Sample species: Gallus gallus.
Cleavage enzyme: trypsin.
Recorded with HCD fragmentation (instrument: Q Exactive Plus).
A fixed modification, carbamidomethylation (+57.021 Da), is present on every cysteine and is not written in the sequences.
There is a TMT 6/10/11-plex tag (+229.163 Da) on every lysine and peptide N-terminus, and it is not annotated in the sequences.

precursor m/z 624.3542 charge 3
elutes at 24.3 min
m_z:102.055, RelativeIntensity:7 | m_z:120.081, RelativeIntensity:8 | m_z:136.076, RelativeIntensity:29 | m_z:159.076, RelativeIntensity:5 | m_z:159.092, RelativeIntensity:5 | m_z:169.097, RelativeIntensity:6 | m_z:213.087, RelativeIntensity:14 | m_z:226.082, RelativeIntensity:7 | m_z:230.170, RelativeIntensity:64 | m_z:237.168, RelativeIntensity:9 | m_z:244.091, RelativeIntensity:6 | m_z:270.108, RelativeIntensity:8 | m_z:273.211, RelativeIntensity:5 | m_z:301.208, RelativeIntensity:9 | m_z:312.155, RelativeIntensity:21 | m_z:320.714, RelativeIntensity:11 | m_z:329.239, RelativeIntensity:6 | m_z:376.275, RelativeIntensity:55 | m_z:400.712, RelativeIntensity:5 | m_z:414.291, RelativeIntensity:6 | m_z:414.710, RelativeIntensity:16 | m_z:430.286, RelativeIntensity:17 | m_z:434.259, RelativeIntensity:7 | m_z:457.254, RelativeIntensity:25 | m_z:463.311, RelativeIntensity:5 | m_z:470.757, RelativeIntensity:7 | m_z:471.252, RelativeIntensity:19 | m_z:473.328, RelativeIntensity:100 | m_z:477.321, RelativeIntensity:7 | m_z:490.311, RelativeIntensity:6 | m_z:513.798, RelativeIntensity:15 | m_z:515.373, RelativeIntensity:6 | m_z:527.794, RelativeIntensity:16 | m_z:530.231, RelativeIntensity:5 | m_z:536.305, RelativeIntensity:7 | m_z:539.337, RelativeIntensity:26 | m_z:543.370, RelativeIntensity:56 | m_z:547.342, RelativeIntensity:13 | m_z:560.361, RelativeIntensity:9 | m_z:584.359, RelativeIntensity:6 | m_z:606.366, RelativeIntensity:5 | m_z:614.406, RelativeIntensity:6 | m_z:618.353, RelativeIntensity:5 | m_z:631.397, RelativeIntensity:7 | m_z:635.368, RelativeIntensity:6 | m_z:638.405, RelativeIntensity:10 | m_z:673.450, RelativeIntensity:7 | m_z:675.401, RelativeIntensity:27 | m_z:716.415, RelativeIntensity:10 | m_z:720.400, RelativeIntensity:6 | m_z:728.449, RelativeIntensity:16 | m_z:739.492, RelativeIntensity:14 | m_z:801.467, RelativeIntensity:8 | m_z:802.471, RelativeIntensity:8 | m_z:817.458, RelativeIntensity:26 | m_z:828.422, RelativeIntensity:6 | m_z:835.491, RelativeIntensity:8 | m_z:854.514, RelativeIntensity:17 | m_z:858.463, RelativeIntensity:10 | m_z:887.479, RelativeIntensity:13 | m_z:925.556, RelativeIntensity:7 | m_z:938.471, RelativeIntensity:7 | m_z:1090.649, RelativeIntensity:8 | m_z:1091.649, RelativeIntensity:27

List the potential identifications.
1. VTLPVDATENEPK: 99%

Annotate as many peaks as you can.
y1 (376.28); y2 (473.33); y2^2 (237.17); y4 (716.42); b1 (329.24); b2 (430.29); b3 (543.37); b5 (739.49); b6 (854.51); b7 (925.56); y3-18 (584.36); y5-17 (828.42); a3 (515.37); p-18^3 (618.35); int PVD (312.16); imm. E (102.06); intact tag (230.17)

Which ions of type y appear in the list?
y1, y2 and y4.

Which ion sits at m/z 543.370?
m/z 543.370, ion b3, the first 3 residues (VTL), charge 1+.

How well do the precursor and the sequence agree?
By calculation the m/z is 624.3557, which means an error of -2.4 ppm.